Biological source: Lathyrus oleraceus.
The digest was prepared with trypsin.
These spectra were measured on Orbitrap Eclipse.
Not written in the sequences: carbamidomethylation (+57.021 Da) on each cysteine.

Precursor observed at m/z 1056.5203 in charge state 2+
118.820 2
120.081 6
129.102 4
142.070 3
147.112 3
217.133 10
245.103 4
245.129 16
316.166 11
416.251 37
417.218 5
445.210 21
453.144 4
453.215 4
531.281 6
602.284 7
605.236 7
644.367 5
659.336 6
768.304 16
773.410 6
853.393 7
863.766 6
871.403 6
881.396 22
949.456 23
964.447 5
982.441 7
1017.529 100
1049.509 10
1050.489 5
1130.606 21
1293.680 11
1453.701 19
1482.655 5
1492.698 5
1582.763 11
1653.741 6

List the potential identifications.
LTPFAECYIPFEIDPTAK, probability 99%

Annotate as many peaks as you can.
147.112 (y1 +K), 416.251 (y4 +PTA), 531.281 (y5 +D), 644.367 (y6 +I), 773.410 (y7 +E), 1017.529 (y9 +PF), 1130.606 (y10 +I), 1293.680 (y11 +Y), 1453.701 (y12 +C), 1582.763 (y13 +E), 949.456 (y16^2+ +PFA), 659.336 (b6), 982.441 (b8 +CY), 129.102 (y1-H2O), 217.133 (internal PF-CO), 245.129 (internal PF), 316.166 (internal PFA), 417.218 (internal TPFA), 445.210 (internal PFAE), 453.144 (internal ECY), 602.284 (internal PFEID), 768.304 (internal PFAECY), 120.081 (immonium F)